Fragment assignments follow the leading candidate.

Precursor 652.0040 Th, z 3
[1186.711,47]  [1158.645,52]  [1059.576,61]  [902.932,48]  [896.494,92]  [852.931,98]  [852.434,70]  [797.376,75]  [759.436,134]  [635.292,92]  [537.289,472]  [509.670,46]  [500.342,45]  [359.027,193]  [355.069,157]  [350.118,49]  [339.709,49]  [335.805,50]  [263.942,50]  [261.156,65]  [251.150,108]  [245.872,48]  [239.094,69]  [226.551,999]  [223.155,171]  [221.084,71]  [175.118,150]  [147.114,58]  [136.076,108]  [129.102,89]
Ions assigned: 175.118 y1, 759.436 y6, 896.494 y7, 1059.576 y8, 1158.645 y9, 852.434 y14^2, 251.150 b2, 223.155 a2, 136.076 immonium Y, 852.931 y14^2 isotope
Plausible peptides:
- HILC(cam)SGQVYHTLLQER - very likely, 90%
Chemical formula: C85H136N26O25S | Error: +0.6 ppm | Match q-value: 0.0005 | Measured neutral mass: 1952.990 Da

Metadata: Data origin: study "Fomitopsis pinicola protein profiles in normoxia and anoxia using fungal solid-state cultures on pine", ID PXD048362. Organism of origin: Fomitopsis pinicola. The sample was digested using trypsin. Run on Orbitrap Exploris 480.